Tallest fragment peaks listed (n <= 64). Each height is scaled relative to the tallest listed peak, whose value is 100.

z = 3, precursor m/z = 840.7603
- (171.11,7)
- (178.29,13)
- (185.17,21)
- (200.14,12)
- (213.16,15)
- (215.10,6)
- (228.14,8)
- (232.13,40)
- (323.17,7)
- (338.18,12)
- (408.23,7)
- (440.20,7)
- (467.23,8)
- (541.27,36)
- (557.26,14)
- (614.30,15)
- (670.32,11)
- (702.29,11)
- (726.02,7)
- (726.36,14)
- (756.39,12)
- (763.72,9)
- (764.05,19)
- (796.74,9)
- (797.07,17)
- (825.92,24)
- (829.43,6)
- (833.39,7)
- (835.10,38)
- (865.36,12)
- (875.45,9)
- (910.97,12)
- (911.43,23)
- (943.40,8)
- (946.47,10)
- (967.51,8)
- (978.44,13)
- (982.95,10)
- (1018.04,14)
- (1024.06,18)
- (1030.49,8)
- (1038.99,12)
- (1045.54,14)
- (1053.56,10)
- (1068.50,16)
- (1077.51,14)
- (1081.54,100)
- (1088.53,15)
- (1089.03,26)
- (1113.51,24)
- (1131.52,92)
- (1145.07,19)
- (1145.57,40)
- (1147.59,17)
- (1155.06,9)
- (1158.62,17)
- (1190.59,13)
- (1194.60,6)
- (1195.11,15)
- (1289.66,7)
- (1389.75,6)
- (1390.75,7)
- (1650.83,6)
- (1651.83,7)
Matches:
  [Gln->pyro-Glu]-QVGM[Oxidation]ATLAVPIHNAEEAFNPNAVK	0.90
Modifications: cyclisation to pyroglutamate on the N-terminus and oxidation on M4
Elemental formula: C111H174N30O35S
Calculated mass: 2519.2479 Da
Intensity explained: 9%
Bonds covered: 6 of 23
Organism: Escherichia coli
Neutral mass: 2519.259 Da
Stretches of unproven order: Q1-M4, P10-K24
Fragment assignments:
825.92	y15++
875.45	y16++
910.97	y17++
967.51	y18++
1018.04	y19++
1053.56	y20++
1650.83	y15
1651.83	y15 isotope

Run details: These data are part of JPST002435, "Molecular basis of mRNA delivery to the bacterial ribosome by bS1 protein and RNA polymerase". Sample: Escherichia coli. Sample details: fraction: peptide SEC fraction 8. enzyme=trypsin. MS2 spectra: HCD, acquired on Orbitrap Fusion Lumos.